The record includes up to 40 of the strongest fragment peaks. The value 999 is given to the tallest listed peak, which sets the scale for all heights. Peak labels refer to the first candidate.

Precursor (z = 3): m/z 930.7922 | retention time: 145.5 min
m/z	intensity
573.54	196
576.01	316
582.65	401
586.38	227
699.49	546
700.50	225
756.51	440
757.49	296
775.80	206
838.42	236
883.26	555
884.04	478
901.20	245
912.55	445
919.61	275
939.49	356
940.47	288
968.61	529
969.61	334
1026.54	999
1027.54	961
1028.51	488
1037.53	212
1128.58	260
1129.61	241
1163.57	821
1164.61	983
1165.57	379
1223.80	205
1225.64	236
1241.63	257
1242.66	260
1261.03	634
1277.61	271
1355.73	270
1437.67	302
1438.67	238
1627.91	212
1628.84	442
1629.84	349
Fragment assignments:
m/z 838.42: y7
m/z 939.49: y8
m/z 1026.54: y9
m/z 1163.57: y10
m/z 775.80: y13²⁺
m/z 586.38: b3
m/z 699.49: b4
m/z 756.51: b5
m/z 968.61: b7
m/z 1128.58: b8
m/z 1241.63: b9
m/z 1627.91: b12
m/z 883.26: b13²⁺
m/z 1037.53: y18-H2O²⁺
m/z 700.50: b4+i
Putative IDs: {"[TMT6plex]-VQELGPDC[Carbamidomethyl]ILC[Carbamidomethyl]IHSTTSC[Carbamidomethyl]FAPR": "99%"}
Modified residues: a TMT 6/10/11-plex tag on the N-terminus, carbamidomethylation on C8, carbamidomethylation on C11 and carbamidomethylation on C18; Monoisotopic mass: 2789.3502 Da; Mass error: +1.6 ppm; Share of listed intensity explained: 39%; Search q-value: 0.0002; Order not shown by the fragments: V1-E3, P6-D7, L10-I12, T16-R22

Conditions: Organism: Homo sapiens. The sample: run type: fraction series; strain: Jurkat; material: cells; health: T-cell acute lymphoblastic leukemia cell line; time: 4 hours; tmt channels: vehicle (DMSO) x3, ALV1 1 µM, ALV2 1 µM; fraction: 9. The enzyme used for digestion was trypsin. Acquired on Orbitrap Fusion Lumos with CID. MS2 resolution: low (0.5 m/z tolerance).